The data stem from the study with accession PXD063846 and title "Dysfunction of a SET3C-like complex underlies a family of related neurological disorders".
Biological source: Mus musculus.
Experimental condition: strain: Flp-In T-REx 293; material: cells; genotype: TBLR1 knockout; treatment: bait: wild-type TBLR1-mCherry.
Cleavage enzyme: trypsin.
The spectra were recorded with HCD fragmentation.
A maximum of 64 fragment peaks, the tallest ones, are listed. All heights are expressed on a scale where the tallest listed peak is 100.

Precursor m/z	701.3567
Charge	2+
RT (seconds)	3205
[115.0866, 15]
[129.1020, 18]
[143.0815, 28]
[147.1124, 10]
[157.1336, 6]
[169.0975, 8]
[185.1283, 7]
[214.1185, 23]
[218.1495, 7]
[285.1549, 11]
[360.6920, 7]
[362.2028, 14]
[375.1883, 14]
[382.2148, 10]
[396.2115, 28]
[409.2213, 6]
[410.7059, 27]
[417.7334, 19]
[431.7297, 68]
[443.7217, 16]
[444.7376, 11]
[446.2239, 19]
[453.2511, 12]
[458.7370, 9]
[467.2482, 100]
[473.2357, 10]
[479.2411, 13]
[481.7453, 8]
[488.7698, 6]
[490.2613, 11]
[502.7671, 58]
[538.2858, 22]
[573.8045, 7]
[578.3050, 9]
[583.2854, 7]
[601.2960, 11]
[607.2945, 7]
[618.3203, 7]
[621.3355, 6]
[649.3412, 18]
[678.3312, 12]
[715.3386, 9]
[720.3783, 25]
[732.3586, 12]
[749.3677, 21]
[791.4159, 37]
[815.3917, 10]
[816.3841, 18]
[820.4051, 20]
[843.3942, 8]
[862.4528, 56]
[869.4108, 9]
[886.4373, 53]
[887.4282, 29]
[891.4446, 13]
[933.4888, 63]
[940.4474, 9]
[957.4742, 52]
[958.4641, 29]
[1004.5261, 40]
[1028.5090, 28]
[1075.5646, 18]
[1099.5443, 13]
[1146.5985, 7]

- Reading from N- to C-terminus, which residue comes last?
  K, that is, lysine.

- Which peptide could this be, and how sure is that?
  - AAAAAAAATNQQGSAK - high

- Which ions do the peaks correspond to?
  a(2) (115.09), y(1)-18 (129.10), b(2) (143.08), y(1) (147.11), b(3) (214.12), y(2) (218.15), b(4) (285.15), y(4) (362.20), b(6)-18 (409.22), y(9)-18^2 (443.72), y(5)-17 (473.24), y(10)-18^2 (479.24), y(5) (490.26), y(6)-17 (601.30), y(6) (618.32), y(7)-17 (715.34), y(7) (732.36), y(8)-18 (815.39), y(8)-17 (816.38), y(9)-18 (886.44), y(9)-17 (887.43), y(10)-18 (957.47), y(10)-17 (958.46), y(11)-18 (1028.51), y(12)-18 (1099.54)

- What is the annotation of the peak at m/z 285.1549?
  The peak at m/z 285.1549 is assigned to b(4), which represents the first 4 residues (AAAA), charge 1+.

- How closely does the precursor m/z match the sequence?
  Calculated m/z: 701.3577; error: -1.4 ppm.

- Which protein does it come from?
  F-box-like/WD repeat-containing protein TBL1XR1 (Tbl1xr1, Q8BHJ5), residues 110 to 125.